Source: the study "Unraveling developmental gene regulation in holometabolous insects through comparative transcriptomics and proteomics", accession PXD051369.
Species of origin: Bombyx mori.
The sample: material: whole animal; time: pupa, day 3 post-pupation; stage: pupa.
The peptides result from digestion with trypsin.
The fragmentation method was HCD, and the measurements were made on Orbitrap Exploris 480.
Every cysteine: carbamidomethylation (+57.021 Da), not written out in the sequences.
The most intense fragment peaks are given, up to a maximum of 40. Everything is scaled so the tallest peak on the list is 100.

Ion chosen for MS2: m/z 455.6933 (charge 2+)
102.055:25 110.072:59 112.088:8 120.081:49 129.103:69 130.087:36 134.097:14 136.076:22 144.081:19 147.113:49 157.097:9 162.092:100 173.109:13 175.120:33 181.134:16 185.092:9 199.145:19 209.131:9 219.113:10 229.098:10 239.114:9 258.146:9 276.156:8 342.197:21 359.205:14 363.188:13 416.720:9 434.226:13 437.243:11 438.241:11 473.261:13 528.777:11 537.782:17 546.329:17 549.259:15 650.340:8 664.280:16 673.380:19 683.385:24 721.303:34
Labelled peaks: 102.055 -> imm(E), 120.081 -> imm(F), 129.103 -> y1-H2O, 130.087 -> y1-NH3, 147.113 -> y1, 162.092 -> a1, 219.113 -> a2, 229.098 -> b2-H2O, 258.146 -> y2-H2O, 276.156 -> y2, 363.188 -> y3, 434.226 -> y4, 664.280 -> y6, 721.303 -> y7
First choice: (+42.01)-FGDDASEK (confidence 90%)
Mods: acetylation on the N-terminus | Formula: C38H55N9O17 | Precursor error: +0.5 ppm | Intensity explained: 51% | Order not fixed by the main ion series: none